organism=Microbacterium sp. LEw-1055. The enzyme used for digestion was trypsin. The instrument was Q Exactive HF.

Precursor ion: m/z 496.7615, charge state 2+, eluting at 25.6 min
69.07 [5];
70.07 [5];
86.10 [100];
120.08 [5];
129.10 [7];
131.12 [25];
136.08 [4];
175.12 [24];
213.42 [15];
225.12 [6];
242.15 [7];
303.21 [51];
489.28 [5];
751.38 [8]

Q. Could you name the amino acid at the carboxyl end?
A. R = arginine.

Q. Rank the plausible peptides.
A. IQFDADKR (99%)

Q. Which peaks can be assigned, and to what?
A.
86.10	immonium L/I
120.08	immonium F
175.12	y1
225.12	b2-NH3
242.15	b2
303.21	y2
489.28	y4
751.38	y6

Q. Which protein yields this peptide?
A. Ribonucleoside-diphosphate reductase (nrdE2, A0A4Y3QIJ3, Microbacterium testaceum), residues 38 to 45 (not unique: other genes encoding it, 5).

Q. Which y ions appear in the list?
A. y1, y2, y4 and y6.